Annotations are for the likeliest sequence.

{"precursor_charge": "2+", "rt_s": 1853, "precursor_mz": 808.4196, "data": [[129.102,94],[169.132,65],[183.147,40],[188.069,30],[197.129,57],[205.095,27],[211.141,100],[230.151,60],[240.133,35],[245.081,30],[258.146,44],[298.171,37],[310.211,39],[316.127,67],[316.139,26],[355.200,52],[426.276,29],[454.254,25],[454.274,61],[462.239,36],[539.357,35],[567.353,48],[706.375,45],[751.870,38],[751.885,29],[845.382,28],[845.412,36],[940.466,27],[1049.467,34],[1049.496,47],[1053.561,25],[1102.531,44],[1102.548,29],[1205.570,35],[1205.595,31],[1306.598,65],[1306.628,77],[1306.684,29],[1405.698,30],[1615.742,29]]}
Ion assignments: 205.10 y1 +W | 462.24 y3 +KE | 1049.47 y8 | 1205.57 y10 +GV | 1306.63 y11 +T | 1405.70 y12 +V | 751.87 y13^2+ +P | 211.14 b2 +IP | 310.21 b3 +V | 567.35 b6 +TGV | 1053.56 b10 | 706.38 b13^2+ +TKE | 316.13 y2-H2O | 183.15 a2 | 539.36 a6 | 240.13 internal-VTG-H2O | 258.15 internal-VTG | 355.20 internal-PVTG | 454.27 internal-PVTGV
Peptide call: IPVTGVLDEETKEW - almost certain, 99%
Calculated monoisotopic mass: 1614.8141 Da | Mass error: +6.5 ppm | Explained intensity: 51% | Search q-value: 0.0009 | Species: Homo sapiens | Precursor neutral mass: 1614.825 Da | Stretches of unproven order: G5-V6, L7-E10, K12-E13

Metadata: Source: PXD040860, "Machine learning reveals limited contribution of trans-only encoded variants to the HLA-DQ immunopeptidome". The sample was obtained from Homo sapiens. Recorded for this sample: run type: fraction series; strain: IHW09063; material: HLA-homozygous B lymphoblastoid cells; medium: RPMI with 15% fetal bovine serum and sodium pyruvate; extract: HLA-DQ-bound peptides (SPVL3 antibody affinity eluate); fraction: RP-HPLC fraction 23. Enzyme: none (no digestion step). Note that the instrument was TripleTOF 5600.